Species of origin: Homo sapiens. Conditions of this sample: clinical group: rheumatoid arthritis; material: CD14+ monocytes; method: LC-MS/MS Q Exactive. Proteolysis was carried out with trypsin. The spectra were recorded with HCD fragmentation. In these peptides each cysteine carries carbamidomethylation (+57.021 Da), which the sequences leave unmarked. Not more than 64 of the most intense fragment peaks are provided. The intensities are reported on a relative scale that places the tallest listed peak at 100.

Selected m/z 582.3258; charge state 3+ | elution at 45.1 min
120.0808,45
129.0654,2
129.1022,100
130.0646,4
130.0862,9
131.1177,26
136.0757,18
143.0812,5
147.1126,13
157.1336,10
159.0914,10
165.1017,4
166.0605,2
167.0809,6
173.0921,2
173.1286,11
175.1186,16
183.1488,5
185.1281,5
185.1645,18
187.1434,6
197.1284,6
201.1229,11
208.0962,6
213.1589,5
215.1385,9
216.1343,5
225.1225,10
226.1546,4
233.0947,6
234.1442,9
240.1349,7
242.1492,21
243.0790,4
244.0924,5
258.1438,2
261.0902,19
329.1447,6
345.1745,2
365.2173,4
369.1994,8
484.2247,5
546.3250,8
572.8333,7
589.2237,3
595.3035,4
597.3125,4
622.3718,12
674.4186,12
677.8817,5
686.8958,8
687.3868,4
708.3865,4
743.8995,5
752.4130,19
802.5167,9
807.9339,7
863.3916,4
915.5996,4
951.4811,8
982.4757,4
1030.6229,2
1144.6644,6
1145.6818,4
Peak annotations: 129.1022 y1-H2O; 130.0862 y1-NH3; 147.1126 y1; 173.0921 y3-NH3(2+); 216.1343 y2-H2O; 225.1225 b2-NH3; 234.1442 y2; 242.1492 b2; 329.1447 int(VND); 345.1745 y3-NH3; 484.2247 b4-H2O; 546.3250 y5; 572.8333 y10(2+); 622.3718 y11(2+); 674.4186 y6; 677.8817 y12-H2O(2+); 686.8958 y12(2+); 743.8995 y13-NH3(2+); 752.4130 y13(2+); 802.5167 y7; 807.9339 y14-NH3(2+); 915.5996 y8; 1030.6229 y9; 1144.6644 y10
What it could be:
  LQMEVNDIKKALQSK, probability 99%
PTMs: none
Molecular formula: C75H133N21O24S
Calculated mass: 1743.9553 Da
Precursor error: +0.2 ppm
Matched intensity: 46%
Backbone bonds with an ion: 11 of 14
Organism: Homo sapiens
Residues whose order the peaks leave open: L1-Q2, A11-Q13